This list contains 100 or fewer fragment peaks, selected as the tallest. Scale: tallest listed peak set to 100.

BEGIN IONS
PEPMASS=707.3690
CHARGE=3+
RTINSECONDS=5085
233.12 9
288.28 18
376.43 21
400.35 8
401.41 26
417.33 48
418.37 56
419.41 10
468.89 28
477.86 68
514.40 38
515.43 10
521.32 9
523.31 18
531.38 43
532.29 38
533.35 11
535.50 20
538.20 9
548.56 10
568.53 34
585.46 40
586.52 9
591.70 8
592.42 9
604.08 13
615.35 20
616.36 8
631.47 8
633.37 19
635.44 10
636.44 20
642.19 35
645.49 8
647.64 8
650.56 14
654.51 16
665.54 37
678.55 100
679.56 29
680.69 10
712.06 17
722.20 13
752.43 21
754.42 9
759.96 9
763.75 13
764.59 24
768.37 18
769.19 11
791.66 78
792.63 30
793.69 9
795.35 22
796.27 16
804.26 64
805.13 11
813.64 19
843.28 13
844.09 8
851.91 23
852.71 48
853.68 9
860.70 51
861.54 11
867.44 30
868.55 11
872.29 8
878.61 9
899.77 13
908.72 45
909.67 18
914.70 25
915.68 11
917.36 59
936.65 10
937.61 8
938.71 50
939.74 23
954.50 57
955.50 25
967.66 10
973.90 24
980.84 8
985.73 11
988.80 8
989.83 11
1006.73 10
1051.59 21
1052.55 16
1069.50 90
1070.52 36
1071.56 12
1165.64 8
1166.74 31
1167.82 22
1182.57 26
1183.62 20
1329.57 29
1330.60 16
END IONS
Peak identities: 400.35 (y3-NH3); 417.33 (y3); 418.37 (b1); 419.41 (b1 M+1); 477.86 (y8 2+); 531.38 (b2); 532.29 (y4); 533.35 (y4 M+1); 535.50 (y9 2+); 568.53 (y14 3+); 591.70 (y10 2+); 615.35 (y5); 616.36 (y5 M+1); 650.56 (a3); 665.54 (y11 2+); 678.55 (b3); 679.56 (b3 M+1); 722.20 (y12 2+); 752.43 (y6); 791.66 (b4); 792.63 (b4 M+1); 795.35 (y13 2+ or b11 2+); 851.91 (y14 2+); 852.71 (b12 2+); 867.44 (y7); 868.55 (y7 M+1); 938.71 (b5); 939.74 (b5 M+1); 954.50 (y8); 955.50 (y8 M+1); 973.90 (b14 2+); 1069.50 (y9); 1070.52 (y9 M+1); 1166.74 (b7); 1167.82 (b7 M+1); 1182.57 (y10); 1183.62 (y10 M+1); 1329.57 (y11); 1330.60 (y11 M+1)
Best match: (itraq8)-ILFIFIDSDHT(-h2o)DNQR
Probability correct: 60%
Could also be: (itraq8)-ILFIFIDSDHTD(-h2o)NQR, 15%; (itraq8)-ILFIFIDSD(-h2o)HTDNQR, 10%
Too few site-determining ions to place the modification firmly.
Observed mass: 2119.085 Da

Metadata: The biological source of the sample is Rattus rattus. Conditions of this sample: material: INS-1E insulinoma cells; strain: INS-1E. Digestion of the proteins employed trypsin. Spectra were acquired by CID fragmentation; the instrument was LTQ Orbitrap Velos. Low-resolution MS/MS; allow 0.5 m/z on fragment masses.